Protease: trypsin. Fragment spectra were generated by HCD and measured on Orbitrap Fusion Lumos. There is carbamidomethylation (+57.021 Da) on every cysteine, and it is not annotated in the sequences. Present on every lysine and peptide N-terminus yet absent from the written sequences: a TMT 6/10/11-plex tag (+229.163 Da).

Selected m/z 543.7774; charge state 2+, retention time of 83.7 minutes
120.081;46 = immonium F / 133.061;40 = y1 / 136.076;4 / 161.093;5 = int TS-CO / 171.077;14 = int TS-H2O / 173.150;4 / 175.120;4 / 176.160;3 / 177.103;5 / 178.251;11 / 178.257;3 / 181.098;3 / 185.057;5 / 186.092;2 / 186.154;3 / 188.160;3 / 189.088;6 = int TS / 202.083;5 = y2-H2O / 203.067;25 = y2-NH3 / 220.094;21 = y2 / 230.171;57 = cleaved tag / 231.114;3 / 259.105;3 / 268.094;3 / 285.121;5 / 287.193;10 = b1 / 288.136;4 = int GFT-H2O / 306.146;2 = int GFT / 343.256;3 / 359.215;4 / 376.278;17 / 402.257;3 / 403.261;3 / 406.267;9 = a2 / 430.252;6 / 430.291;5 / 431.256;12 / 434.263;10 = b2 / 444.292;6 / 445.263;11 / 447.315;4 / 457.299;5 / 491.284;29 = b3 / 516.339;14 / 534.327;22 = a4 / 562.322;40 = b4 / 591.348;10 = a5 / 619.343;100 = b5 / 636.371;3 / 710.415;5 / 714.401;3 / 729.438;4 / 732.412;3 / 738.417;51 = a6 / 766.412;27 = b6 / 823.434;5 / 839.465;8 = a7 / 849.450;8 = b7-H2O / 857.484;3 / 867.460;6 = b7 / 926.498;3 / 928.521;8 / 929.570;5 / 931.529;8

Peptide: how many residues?
Peptide length = 9 residues.

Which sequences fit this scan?
GFGAGFTSN
Match confidence: 0.99

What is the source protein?
DUF4349 domain-containing protein (Dhaf_2837, B8FXE2), residues 117 to 125.

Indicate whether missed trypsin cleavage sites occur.
Count: 0.